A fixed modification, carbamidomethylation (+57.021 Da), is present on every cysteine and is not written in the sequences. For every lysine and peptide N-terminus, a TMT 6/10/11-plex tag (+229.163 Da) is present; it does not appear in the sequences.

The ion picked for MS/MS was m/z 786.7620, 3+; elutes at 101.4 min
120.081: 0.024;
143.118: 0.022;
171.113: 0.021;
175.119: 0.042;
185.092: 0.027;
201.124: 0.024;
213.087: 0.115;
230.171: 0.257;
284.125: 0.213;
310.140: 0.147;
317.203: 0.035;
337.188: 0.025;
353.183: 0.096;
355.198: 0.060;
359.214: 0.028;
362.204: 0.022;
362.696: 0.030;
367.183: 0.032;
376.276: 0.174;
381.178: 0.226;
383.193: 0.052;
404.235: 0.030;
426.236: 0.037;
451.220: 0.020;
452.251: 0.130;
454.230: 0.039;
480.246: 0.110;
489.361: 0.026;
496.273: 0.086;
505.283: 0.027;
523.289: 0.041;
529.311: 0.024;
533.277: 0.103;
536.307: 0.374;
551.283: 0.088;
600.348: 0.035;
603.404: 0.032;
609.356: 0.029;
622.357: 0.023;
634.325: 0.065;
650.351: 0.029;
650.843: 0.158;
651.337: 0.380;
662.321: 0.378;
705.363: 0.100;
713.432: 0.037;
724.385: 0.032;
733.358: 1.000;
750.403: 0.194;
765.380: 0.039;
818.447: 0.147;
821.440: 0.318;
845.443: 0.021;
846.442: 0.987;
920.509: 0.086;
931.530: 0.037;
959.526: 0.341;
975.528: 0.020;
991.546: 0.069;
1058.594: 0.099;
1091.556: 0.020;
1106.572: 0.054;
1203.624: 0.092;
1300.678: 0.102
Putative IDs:
* SSEEALIVPPDAVAVDCK (confidence 99%)
Modified residues: only the fixed ones
Protein: Integral membrane protein 2B (Itm2b, O89051)
Organism: Mus musculus
Measured neutral mass: 2357.264 Da
Interpreted peaks:
m/z 376.276: y(1)
m/z 536.307: y(2)
m/z 651.337: y(3)
m/z 750.403: y(4)
m/z 821.440: y(5)
m/z 920.509: y(6)
m/z 991.546: y(7)
m/z 496.273: y(7)^2
m/z 1106.572: y(8)
m/z 1203.624: y(9)
m/z 1300.678: y(10)
m/z 650.843: y(10)^2
m/z 317.203: b(1)
m/z 404.235: b(2)
m/z 533.277: b(3)
m/z 662.321: b(4)
m/z 733.358: b(5)
m/z 846.442: b(6)
m/z 959.526: b(7)
m/z 1058.594: b(8)
m/z 505.283: a(3)
m/z 634.325: a(4)
m/z 705.363: a(5)
m/z 818.447: a(6)
m/z 931.530: a(7)
m/z 143.118: internal-AV-CO
m/z 171.113: internal-AV
m/z 185.092: internal-PD-CO
m/z 213.087: internal-PD
m/z 284.125: internal-PDA
m/z 310.140: internal-PPD
m/z 381.178: internal-PPDA
m/z 383.193: internal-PDAV
m/z 454.230: internal-PDAVA
m/z 480.246: internal-PPDAV
m/z 551.283: internal-PPDAVA
m/z 230.171: whole tag

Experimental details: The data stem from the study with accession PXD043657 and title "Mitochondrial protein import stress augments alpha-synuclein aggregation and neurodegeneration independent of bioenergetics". Biological source: Mus musculus. Triton X-100 insoluble spinal cord fraction, EasyPep trypsin/Lys-C digestion, TMT labelling, pooled, high-pH reversed-phase fractionation into 8 fractions, 135 min nanoLC gradient, Orbitrap Fusion Lumos, MS2 at 50k resolution. The sample: material: spinal cord, Triton X-100 insoluble fraction; extract: 0.5% Triton X-100 insoluble fraction. Proteins were subjected to digestion with trypsin. Instrument of acquisition: Orbitrap Fusion Lumos.